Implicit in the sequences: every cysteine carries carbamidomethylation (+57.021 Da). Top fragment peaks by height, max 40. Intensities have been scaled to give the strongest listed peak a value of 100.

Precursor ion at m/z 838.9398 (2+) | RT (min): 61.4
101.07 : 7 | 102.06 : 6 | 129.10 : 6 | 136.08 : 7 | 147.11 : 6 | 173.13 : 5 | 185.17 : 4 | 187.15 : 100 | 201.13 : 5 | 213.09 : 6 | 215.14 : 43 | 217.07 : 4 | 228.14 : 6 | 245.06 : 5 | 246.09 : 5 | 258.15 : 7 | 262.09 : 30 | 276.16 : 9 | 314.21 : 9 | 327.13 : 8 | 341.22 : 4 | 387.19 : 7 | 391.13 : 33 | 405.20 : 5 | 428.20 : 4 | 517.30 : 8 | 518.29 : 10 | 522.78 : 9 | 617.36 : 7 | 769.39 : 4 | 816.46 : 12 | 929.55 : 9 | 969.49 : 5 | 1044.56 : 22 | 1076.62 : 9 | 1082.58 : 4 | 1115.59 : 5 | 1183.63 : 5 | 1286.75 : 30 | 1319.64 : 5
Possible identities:
- M[Oxidation]NEPLFLEAVLQEK 0.99
Chemical formula: C75H121N17O24S; Calculated monoisotopic mass: 1675.8491 Da; Mass error: +9.5 ppm; Bonds covered: 8 of 13; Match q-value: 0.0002; Neutral mass: 1675.865 Da
Annotated peaks: 391.13 [b3] | 262.09 [b2] | 1286.75 [y11] | 816.46 [y7] | 1076.62 [y9] | 276.16 [y2] | 929.55 [y8] | 517.30 [y4] | 327.13 [b3-CH4SO] | 101.07 [Imm-Q] | 258.15 [y2-H2O] | 387.19 [y3-NH3] | 102.06 [Imm-E] | 129.10 [y1-H2O] | 147.11 [y1] | 245.06 [b2-NH3] | 341.22 [internal VLQ]

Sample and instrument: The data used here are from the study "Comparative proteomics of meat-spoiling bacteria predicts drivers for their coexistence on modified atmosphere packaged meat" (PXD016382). Conditions of this sample: material: bacterial cells; medium: meat simulation medium; time: exponential growth phase. Proteins were proteolysed with trypsin. How were the spectra acquired? On Q Exactive HF-X, using HCD.